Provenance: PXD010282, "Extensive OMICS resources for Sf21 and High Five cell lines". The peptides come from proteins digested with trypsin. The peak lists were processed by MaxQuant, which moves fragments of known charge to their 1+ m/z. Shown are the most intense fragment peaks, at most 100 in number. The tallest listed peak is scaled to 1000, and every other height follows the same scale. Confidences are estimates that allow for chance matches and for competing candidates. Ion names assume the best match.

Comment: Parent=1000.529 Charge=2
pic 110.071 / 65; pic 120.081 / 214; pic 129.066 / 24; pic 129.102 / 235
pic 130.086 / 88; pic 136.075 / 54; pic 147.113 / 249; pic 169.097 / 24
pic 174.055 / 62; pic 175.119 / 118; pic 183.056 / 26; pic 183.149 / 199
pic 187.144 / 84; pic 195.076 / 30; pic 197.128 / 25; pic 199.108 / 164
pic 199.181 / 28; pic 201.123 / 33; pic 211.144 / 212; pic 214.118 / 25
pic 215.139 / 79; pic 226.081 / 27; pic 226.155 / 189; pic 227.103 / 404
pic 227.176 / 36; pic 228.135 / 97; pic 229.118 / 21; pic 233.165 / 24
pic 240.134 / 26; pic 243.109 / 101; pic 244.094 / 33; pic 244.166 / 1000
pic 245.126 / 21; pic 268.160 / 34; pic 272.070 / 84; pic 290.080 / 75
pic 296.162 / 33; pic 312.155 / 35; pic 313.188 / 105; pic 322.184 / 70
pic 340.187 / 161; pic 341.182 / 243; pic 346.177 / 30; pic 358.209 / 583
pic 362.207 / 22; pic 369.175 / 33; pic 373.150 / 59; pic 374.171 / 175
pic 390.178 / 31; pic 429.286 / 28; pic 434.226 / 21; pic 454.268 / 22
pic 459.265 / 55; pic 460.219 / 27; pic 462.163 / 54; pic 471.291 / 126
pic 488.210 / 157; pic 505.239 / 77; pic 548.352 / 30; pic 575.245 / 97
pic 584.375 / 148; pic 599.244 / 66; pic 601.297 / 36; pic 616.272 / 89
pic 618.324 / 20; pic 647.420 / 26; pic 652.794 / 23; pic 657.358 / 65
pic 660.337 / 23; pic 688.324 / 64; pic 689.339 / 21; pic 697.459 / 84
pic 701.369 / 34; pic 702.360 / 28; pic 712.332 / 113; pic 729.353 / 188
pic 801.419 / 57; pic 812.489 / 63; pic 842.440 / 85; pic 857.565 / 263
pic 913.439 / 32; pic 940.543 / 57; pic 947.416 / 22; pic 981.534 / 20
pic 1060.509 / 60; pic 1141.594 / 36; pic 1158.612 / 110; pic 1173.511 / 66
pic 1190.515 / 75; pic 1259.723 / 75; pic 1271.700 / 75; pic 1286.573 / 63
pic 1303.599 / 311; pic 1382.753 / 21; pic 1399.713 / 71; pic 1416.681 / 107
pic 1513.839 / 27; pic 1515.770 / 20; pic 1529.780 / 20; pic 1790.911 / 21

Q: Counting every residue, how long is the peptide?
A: Length: 16 residues.

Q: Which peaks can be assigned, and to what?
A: 147.113: y1, 244.166: y2, 358.209: y3, 471.291: y4, 584.375: y5, 697.459: y6, 812.489: y7, 940.543: y8, 1158.612: y9, 1271.700: y10, 211.144: b2, 340.187: b3, 601.297: b5, 729.353: b6, 842.440: b7, 1060.509: b8, 1303.599: b10, 1416.681: b11, 1529.780: b12, 129.102: y1-H2O, 130.086: y1-NH3, 226.155: y2-H2O, 341.182: y3-NH3, 454.268: y4-NH3, 1141.594: y9-NH3, 712.332: b6-NH3, 1286.573: b10-NH3, 183.149: a2, 199.108: internal-PE-CO, 199.181: internal-IL-CO, 201.123: internal-DI-CO, 227.103: internal-PE, 227.176: internal-IL, 228.135: internal-IN, 229.118: internal-DI, 243.109: internal-NQ, 244.094: internal-QD, 374.171: internal-PEF, 390.178: internal-FNQ, 460.219: internal-QLW(diox), 462.163: internal-W(diox)QD, 488.210: internal-PEFN, 575.245: internal-LW(diox)QD, 616.272: internal-PEFNQ, 120.081: imm F

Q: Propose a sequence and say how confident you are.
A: IPEFNQLW(diox)QDILINPK
P(correct): 90%
Other contenders: nothing close

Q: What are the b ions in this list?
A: b2, b3, b5, b6, b7, b8, b10, b11 and b12.